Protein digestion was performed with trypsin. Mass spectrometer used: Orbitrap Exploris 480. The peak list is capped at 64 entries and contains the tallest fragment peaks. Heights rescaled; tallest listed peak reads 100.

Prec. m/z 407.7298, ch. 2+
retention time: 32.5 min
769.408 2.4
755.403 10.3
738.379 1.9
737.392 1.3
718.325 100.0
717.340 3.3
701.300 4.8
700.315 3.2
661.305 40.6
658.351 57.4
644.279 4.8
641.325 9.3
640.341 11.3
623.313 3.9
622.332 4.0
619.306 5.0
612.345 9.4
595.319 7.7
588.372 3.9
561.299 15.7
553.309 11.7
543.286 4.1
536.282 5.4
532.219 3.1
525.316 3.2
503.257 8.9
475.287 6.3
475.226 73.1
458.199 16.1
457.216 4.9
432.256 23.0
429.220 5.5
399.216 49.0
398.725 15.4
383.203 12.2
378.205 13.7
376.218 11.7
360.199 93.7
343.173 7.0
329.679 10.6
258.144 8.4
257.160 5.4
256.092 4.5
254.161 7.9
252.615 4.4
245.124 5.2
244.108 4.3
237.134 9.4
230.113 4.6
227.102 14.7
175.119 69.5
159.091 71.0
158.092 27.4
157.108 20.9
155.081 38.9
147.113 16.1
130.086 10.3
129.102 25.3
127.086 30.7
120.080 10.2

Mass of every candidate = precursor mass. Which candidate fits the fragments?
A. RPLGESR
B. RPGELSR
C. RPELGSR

Candidate C: RPELGSR.

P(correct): 0.98
Assignments: y1-H2O (157.11) | y1-NH3 (158.09) | y1 (175.12) | b2-NH3 (237.13) | y2-NH3 (245.12) | b2 (254.16) | internal-LGS (258.14) | y6²⁺ (329.68) | b3 (383.20) | precursor-H2O²⁺ (398.73) | precursor-NH3²⁺ (399.22) | y4 (432.26) | a5 (525.32) | b5-NH3 (536.28) | y5-H2O (543.29) | b5 (553.31) | y5 (561.30) | a6 (612.35) | b6-H2O (622.33) | b6-NH3 (623.31) | b6 (640.34) | y6-NH3 (641.33) | y6 (658.35)